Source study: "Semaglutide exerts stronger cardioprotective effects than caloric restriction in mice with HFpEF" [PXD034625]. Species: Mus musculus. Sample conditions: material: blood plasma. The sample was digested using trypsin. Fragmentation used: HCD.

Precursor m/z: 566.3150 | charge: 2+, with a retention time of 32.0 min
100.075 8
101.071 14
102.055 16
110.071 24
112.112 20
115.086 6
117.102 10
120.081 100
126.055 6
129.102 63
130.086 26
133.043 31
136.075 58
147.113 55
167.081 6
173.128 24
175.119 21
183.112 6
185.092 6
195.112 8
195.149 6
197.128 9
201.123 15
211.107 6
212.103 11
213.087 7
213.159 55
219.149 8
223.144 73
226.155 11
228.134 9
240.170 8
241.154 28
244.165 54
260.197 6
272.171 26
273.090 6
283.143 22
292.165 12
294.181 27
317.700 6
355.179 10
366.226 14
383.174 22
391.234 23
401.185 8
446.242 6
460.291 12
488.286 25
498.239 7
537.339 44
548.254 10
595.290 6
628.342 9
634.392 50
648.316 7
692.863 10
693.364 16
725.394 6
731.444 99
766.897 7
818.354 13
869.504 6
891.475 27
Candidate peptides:
* [Delta:H(2)C(2)]-ITC[Carbamidomethyl]PPPPVPK (confidence 0.90)
Mods: an acetaldehyde adduct on the N-terminus and carbamidomethylation on C3
Calculated mass: 1130.6158 Da
Precursor error: -0.3 ppm
Intensity explained: 60%
Observed mass: 1130.615 Da
Labelled peaks:
100.075 8 unassigned
101.071 14 unassigned
102.055 16 unassigned
110.071 24 unassigned
112.112 20 a1
115.086 6 unassigned
117.102 10 unassigned
120.081 100 unassigned
126.055 6 unassigned
129.102 63 y1-H2O
130.086 26 y1-NH3
133.043 31 C(cam) immonium
136.075 58 unassigned
147.113 55 y1
167.081 6 unassigned
173.128 24 unassigned
175.119 21 unassigned
183.112 6 unassigned
185.092 6 unassigned
195.112 8 internal PP
195.149 6 unassigned
197.128 9 internal PV
201.123 15 unassigned
211.107 6 unassigned
212.103 11 unassigned
213.087 7 unassigned
213.159 55 a2
219.149 8 unassigned
223.144 73 b2-H2O
226.155 11 y2-H2O
228.134 9 unassigned
240.170 8 unassigned
241.154 28 b2
244.165 54 y2
260.197 6 unassigned
272.171 26 unassigned
273.090 6 unassigned
283.143 22 unassigned
292.165 12 internal PPP
294.181 27 internal PPV
317.700 6 y6 2+
355.179 10 unassigned
366.226 14 y7 2+
383.174 22 b3-H2O
391.234 23 internal PPPV
401.185 8 b3
446.242 6 y8 2+
460.291 12 unassigned
488.286 25 internal PPPPV
498.239 7 b4
537.339 44 y5
548.254 10 unassigned
595.290 6 b5
628.342 9 unassigned
634.392 50 y6
648.316 7 unassigned
692.863 10 unassigned
693.364 16 unassigned
725.394 6 unassigned
731.444 99 y7
766.897 7 unassigned
818.354 13 unassigned
869.504 6 unassigned
891.475 27 y8